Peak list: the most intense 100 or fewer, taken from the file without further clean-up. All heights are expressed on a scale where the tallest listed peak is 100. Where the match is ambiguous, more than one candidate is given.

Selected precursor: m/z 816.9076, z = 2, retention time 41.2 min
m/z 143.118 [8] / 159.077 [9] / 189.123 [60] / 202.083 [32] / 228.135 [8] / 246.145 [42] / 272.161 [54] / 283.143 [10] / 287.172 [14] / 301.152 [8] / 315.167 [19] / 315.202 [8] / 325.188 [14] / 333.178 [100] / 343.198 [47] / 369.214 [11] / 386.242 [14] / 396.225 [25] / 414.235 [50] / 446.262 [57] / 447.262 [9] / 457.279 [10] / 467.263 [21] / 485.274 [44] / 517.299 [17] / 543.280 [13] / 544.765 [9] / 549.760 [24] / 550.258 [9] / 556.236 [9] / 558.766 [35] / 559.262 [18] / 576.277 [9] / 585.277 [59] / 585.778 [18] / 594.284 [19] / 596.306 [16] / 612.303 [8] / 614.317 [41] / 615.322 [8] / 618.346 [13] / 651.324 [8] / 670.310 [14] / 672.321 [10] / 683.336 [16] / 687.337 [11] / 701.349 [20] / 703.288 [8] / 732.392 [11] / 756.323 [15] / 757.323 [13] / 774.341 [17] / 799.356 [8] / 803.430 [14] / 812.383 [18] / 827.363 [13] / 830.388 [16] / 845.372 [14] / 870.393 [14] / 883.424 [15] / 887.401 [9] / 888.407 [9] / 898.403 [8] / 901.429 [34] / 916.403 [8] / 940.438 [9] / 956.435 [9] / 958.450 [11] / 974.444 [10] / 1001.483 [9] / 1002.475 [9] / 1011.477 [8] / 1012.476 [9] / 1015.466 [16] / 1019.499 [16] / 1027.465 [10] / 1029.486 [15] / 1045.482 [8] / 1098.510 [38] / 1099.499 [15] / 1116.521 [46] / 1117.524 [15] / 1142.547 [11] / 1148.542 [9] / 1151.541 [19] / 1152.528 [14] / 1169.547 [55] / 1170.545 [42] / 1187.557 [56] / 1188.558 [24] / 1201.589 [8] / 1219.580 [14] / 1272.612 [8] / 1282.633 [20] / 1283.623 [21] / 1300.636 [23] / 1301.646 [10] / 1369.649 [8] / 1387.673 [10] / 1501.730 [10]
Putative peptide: SALAAAESQ[Deamidated]ANTALSGGL (prob. 99%)
Precursor error: +0.2 ppm; Share of listed intensity explained: 69%; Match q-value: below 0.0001; Observed mass: 1631.801 Da; Residues whose order the peaks leave open: S1-A2
Fragment ions:
| m/z | ion |
|---|---|
| 159.077 | b2 |
| 189.123 | y2 |
| 202.083 | internal SGG |
| 228.135 | y3-18 |
| 246.145 | y3 |
| 272.161 | b3 |
| 315.167 | y4-18 |
| 315.202 | a4 |
| 325.188 | b4-18 |
| 333.178 | y4 |
| 343.198 | b4 |
| 386.242 | a5 |
| 396.225 | b5-18 |
| 414.235 | b5 |
| 446.262 | y5 |
| 447.262 | y5+i |
| 457.279 | a6 |
| 467.263 | b6-18 |
| 485.274 | b6 |
| 517.299 | y6 |
| 596.306 | b7-18 |
| 614.317 | b7 |
| 615.322 | b7+i |
| 618.346 | y7 |
| 683.336 | b8-18 |
| 701.349 | b8 |
| 732.392 | y8 |
| 803.430 | y9 |
| 812.383 | b9-18 |
| 830.388 | b9 |
| 883.424 | b10-18 |
| 901.429 | b10 |
| 1001.483 | y11-18 |
| 1002.475 | y11-17 |
| 1015.466 | b11 |
| 1019.499 | y11 |
| 1098.510 | b12-18 |
| 1099.499 | b12-17 |
| 1116.521 | b12 |
| 1117.524 | b12+i |
| 1148.542 | y12 |
| 1169.547 | b13-18 |
| 1170.545 | b13-18+i |
| 1187.557 | b13 |
| 1188.558 | b13+i |
| 1219.580 | y13 |
| 1272.612 | y14-18 |
| 1282.633 | b14-18 |
| 1283.623 | b14-17 |
| 1300.636 | b14 |
| 1301.646 | b14+i |
| 1369.649 | b15-18 |
| 1387.673 | b15 |
| 1501.730 | b17 |

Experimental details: Species sampled: Ferrimicrobium acidiphilum DSM 19497. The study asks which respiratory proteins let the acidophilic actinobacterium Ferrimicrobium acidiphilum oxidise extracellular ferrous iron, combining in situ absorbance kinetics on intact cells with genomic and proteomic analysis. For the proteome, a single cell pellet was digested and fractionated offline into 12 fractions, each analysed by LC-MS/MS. Conditions of this sample: strain: DSM 19497; material: cells. Digested with trypsin. Instrument: Orbitrap Fusion, HCD.